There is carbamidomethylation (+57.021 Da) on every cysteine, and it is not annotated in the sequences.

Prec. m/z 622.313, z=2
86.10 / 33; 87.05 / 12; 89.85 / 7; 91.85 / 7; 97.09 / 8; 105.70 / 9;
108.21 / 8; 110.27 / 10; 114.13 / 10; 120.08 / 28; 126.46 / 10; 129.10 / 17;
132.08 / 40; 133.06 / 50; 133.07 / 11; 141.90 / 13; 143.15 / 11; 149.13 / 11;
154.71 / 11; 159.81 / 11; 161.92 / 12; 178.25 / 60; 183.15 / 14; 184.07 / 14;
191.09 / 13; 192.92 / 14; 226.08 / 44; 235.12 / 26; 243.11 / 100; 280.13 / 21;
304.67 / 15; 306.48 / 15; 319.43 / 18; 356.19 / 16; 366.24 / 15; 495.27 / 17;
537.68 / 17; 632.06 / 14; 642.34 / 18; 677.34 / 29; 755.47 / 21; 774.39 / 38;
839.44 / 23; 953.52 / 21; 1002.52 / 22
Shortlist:
#1 NQLNPHFLFN | 0.99
Molecular formula: C58H82N16O15
Theoretical neutral mass: 1242.6146 Da
Intensity explained: 43%
Bond coverage: 6 of 9
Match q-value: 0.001
Measured neutral mass: 1242.611 Da
Cleavage: one end was not made by the enzyme
Peak annotations: b2 = 243.11, y1 = 133.06, b2-NH3 = 226.08, y6 = 774.39, L/I immonium = 86.10, y5 = 677.34, F immonium = 120.08, y2 = 280.13, int PHFLF = 642.34, int PHFL = 495.27, b3 = 356.19, a1 = 87.05

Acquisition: Organism(s): Prevotella intermedia ATCC 25611 = DSM 20706. The sample: strain: ATCC 25611. Proteins were digested with trypsin. Acquisition instrument: Orbitrap Fusion Lumos.